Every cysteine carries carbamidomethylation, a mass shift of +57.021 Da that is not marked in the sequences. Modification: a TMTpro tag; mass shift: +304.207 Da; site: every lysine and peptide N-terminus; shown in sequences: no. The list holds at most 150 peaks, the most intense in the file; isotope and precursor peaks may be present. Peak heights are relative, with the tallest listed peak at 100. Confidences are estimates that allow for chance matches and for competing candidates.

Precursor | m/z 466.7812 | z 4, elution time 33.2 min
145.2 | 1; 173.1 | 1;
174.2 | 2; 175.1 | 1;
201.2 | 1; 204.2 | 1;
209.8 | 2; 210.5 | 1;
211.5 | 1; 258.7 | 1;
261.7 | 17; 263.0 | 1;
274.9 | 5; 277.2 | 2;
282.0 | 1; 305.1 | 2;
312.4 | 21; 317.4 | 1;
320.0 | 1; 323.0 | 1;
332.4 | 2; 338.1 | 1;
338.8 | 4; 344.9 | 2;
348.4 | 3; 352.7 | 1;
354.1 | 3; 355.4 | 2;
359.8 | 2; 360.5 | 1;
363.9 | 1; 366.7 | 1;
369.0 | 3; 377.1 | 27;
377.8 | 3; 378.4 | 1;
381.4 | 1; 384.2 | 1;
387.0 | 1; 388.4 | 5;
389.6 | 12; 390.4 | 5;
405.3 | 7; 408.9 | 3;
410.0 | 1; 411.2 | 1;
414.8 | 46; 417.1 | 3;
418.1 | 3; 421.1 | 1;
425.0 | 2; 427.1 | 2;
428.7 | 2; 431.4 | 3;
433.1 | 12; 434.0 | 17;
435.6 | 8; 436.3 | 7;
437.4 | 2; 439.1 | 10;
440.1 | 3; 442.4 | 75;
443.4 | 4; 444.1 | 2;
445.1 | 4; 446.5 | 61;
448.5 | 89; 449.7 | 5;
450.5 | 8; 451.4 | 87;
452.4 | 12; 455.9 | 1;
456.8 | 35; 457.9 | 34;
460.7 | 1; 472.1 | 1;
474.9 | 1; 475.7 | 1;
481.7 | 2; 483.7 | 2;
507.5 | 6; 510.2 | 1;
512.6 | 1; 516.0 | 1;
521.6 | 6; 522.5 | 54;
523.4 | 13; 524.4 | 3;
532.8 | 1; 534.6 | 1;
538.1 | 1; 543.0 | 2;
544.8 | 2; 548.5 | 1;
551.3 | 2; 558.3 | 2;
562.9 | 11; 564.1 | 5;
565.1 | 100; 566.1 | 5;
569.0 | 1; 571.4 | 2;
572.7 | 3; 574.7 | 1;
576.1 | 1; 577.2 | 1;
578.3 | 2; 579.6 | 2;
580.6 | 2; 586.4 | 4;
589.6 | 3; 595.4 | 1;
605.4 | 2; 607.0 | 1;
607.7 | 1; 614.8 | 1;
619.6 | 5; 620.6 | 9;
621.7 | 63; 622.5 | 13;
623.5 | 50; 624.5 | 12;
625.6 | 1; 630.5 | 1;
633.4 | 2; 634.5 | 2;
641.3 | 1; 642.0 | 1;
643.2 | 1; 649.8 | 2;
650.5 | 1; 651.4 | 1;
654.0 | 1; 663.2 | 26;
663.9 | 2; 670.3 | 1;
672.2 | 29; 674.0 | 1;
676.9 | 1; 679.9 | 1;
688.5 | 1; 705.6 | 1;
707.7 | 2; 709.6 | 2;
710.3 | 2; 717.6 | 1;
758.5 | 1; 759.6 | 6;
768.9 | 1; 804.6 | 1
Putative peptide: EKM[+15.9949]DLTAK
Chance of being right: 95%
Formula: C63[13C]21H145N13[15N]6O24S
Mass error: -0.0 ppm
Organism: Homo sapiens
Observed mass: 1863.096 Da
Order taken from the database: E1-K2, M3-D4
Peak annotations: 261.7 [y2^2], 312.4 [y3^2], 369.0 [y4^2], 434.0 [b2^2], 451.4 [y1], 452.4 [y1 13C], 522.5 [y2], 523.4 [y2 13C], 565.1 [b4^2], 605.4 [y3-H2O], 621.7 [b5^2], 623.5 [y3], 624.5 [y3 13C], 663.2 [b6-H2O^2], 672.2 [b6^2]

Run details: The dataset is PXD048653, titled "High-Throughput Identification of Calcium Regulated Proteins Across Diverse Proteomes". The sample material stems from Homo sapiens. Sample details: strain: HEK293T; material: cell lysate, soluble fraction after heating; treatment: thermal gradient 42-62 °C (PISA). Proteolytic enzyme: trypsin. MS2 spectra: CID, acquired on Orbitrap Eclipse. The fragment scans are low resolution (about ±0.5 m/z).